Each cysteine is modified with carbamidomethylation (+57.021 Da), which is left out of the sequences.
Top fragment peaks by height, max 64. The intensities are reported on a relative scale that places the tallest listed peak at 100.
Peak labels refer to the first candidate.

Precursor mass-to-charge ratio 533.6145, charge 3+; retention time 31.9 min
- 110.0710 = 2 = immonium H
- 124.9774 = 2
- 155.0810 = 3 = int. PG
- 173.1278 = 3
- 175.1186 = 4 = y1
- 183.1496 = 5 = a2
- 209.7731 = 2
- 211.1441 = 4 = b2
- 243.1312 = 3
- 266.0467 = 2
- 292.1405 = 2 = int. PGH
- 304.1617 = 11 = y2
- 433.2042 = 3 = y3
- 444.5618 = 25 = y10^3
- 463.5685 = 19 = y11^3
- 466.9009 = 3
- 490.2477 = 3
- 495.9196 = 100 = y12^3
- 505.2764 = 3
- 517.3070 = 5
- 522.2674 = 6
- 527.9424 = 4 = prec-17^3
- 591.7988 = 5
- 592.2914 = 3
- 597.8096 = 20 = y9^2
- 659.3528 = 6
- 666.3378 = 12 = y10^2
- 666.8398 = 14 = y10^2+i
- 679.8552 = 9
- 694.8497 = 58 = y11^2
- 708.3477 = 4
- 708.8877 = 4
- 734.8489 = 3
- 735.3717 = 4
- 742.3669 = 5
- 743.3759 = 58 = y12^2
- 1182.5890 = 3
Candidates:
1. LPGHYLRSLEEER, probability 99%
Calculated monoisotopic mass: 1597.8213 Da; Precursor mass error: +0.3 ppm; Cleavages seen: 7 of 12; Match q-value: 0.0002; Protein: Large ribosomal subunit protein bL28m (MRPL28, Q13084); Observed mass: 1597.822 Da

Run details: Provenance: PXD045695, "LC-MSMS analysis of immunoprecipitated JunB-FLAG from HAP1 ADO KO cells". Sampled organism(s): Homo sapiens. The sample: strain: HAP1; material: cells; genotype: ADO knockout, transfected with JUNB-FLAG plasmid; health: chronic myelogenous leukemia derived cell line; treatment: non-targeting control siRNA; dose: 25 nM siRNA; medium: IMDM; extract: JUNB-FLAG immunoprecipitation (Flag-Trap), Arg-C digest. Acquired on Orbitrap Eclipse with HCD.